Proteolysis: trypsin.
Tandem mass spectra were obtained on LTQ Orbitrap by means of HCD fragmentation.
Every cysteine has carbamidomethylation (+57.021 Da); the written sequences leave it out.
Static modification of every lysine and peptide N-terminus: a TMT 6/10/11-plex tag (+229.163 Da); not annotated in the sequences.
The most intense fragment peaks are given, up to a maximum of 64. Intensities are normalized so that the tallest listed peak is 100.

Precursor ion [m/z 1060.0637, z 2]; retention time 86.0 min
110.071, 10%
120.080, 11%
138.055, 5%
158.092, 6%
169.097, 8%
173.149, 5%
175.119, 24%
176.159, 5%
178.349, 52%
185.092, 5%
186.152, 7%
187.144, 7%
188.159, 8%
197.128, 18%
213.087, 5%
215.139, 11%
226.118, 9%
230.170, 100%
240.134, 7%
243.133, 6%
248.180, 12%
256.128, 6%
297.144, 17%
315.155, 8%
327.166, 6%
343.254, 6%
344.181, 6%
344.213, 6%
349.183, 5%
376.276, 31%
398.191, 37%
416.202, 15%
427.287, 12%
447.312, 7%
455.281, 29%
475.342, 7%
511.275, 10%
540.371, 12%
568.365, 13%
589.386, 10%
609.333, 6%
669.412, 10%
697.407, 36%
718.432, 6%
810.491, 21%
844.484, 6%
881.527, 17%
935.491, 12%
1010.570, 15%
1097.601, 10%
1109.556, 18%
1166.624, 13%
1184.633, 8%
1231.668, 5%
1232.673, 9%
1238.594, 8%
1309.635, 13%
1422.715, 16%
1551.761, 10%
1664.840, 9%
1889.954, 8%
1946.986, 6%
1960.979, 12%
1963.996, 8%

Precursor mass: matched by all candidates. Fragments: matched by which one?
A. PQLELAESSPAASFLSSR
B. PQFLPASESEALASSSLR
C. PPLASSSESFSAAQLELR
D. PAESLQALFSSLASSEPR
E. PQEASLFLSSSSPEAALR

Choice A, PQLELAESSPAASFLSSR. Matching b and y ions: 18 for A, 3 for B, 1 for C, 1 for D and 3 for E.

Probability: 99%
Explained peaks:
  175.119 y1
  349.183 y3
  609.333 y5
  935.491 y9
  1109.556 y11
  1238.594 y12
  1309.635 y13
  1422.715 y14
  1551.761 y15
  1664.840 y16
  455.281 b2
  568.365 b3
  697.407 b4
  810.491 b5
  881.527 b6
  1010.570 b7
  1097.601 b8
  1184.633 b9
  158.092 y1-NH3
  1166.624 b9-H2O
  427.287 a2
  540.371 a3
  669.412 a4
  240.134 PAA internal
  256.128 SPA internal
  327.166 SPAA internal
  120.080 immonium F
  230.170 whole tag